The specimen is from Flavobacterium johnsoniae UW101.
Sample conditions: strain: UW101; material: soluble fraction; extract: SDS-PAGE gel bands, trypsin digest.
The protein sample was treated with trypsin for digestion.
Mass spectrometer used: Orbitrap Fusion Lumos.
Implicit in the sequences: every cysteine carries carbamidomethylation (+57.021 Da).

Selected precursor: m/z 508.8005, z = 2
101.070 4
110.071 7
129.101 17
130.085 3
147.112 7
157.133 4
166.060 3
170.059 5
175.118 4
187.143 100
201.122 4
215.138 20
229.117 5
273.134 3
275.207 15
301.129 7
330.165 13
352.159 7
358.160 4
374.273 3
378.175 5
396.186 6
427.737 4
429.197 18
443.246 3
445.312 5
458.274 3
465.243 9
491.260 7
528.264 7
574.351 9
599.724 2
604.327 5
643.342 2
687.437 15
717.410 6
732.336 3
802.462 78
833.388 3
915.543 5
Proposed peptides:
* TLDLEAVKK (high)
Modifications: none
Molecular formula: C45H81N11O15
Monoisotopic mass: 1015.5914 Da
Explained intensity: 76%
Backbone bonds with an ion: 8 of 8
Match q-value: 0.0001
Species: Flavobacterium johnsoniae
Precursor neutral mass: 1015.586 Da
Order taken from the database: none
Matched peaks:
ion	m/z
y1-H2O	129.101
y1-NH3	130.085
y1	147.112
a2	187.143
internal LD-CO	201.122
b2	215.138
internal LD	229.117
y2	275.207
b3	330.165
internal DLE	358.160
y3	374.273
internal DLEA	429.197
b4	443.246
y4	445.312
y8 2+	458.274
y5	574.351
y6	687.437
y7	802.462
y8	915.543